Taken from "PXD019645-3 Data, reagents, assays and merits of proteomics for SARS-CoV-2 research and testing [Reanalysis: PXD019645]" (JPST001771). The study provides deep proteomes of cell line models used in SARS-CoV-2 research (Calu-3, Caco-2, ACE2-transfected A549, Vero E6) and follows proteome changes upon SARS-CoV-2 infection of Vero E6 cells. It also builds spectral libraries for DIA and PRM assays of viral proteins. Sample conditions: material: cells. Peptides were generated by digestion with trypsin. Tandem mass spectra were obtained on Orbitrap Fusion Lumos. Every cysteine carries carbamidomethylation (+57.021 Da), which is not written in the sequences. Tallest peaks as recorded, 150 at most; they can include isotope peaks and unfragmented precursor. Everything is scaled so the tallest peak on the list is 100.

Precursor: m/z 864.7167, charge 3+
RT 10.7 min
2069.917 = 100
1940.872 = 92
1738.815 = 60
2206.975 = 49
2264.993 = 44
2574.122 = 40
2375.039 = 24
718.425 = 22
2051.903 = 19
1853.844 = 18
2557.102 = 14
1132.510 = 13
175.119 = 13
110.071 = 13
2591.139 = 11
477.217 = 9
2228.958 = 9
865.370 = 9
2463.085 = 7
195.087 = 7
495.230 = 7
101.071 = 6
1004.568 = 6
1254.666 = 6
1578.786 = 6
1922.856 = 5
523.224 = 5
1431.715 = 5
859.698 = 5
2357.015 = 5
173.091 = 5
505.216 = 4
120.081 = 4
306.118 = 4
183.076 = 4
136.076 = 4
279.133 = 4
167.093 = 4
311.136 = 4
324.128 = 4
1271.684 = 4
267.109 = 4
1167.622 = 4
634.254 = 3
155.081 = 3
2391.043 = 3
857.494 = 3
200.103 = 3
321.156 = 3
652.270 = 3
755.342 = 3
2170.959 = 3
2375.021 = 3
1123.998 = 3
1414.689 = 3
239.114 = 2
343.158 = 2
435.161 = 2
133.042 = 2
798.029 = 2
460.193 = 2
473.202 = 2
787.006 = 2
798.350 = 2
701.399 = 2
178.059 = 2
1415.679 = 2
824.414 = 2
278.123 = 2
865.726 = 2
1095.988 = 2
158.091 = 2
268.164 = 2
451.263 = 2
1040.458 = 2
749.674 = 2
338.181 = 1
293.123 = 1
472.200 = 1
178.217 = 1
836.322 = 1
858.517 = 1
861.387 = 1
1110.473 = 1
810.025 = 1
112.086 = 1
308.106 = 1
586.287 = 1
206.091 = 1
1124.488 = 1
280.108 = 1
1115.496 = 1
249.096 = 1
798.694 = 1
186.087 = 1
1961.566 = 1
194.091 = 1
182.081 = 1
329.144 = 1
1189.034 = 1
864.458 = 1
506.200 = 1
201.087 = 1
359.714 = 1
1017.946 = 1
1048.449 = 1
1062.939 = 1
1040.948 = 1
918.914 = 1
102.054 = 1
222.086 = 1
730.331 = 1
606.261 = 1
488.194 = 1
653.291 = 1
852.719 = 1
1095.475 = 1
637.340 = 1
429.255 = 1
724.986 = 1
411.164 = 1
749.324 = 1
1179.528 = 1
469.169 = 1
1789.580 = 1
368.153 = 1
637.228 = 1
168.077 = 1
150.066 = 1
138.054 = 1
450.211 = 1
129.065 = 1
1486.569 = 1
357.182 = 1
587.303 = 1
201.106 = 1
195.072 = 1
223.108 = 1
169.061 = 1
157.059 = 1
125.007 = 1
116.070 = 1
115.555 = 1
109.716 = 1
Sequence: EAQGHESDCFCSYFRPGIIYR - confident, 99%
Modified residues: only the fixed ones
Chemical formula: C113H162N32O35S2
Precursor mass error: -1.5 ppm
Cleavages seen: 15 of 20
Measured neutral mass: 2591.128 Da
Residues the ladder does not order: S12-R15, P16-I18
Peak annotations: 101.071 Q immonium, 102.054 a_1, 110.071 H immonium, 112.086 R-NH3 immonium, 120.081 F immonium, 133.042 C(cam) immonium, 136.076 Y immonium, 155.081 int. PG, 158.091 y_1-NH3, 167.093 int. GH-CO, 173.091 a_2, 175.119 y_1, 183.076 b_2-H2O, 186.087 int. QG, 195.087 int. GH, 200.103 int. AQ, 201.087 b_2, 201.106 int. AQ iso1, 239.114 int. HE-CO, 249.096 int. HE-H2O, 267.109 int. HE, 268.164 int. PGI, 280.108 int. CF-CO, 306.118 int. GHE-H2O, 308.106 int. CF, 311.136 b_3-H2O, 321.156 y_2-NH3, 324.128 int. GHE, 329.144 b_3, 338.181 y_2, 359.714 y_6++, 368.153 b_4-H2O, 411.164 int. GHES, 429.255 y_7-NH3++, 451.263 y_3, 469.169 int. HESD, 495.230 a_5, 505.216 b_5-H2O, 506.200 b_5-NH3, 523.224 b_5, 634.254 b_6-H2O, 652.270 b_6, 701.399 y_6-NH3, 718.425 y_6, 755.342 y_18+++, 836.322 b_8-H2O, 857.494 y_7-NH3, 918.914 y_14-NH3++, 1004.568 y_8-NH3, 1095.475 y_17-NH3++, 1123.998 y_18-NH3++, 1132.510 y_18++, 1167.622 y_9-NH3, 1254.666 y_10-NH3, 1271.684 y_10, 1414.689 y_11-NH3, 1431.715 y_11, 1578.786 y_12, 1738.815 y_13, 1853.844 y_14, 1922.856 y_15-H2O, 1940.872 y_15, 2051.903 y_16-H2O, 2069.917 y_16, 2206.975 y_17, 2375.039 y_19-NH3, 2463.085 y_20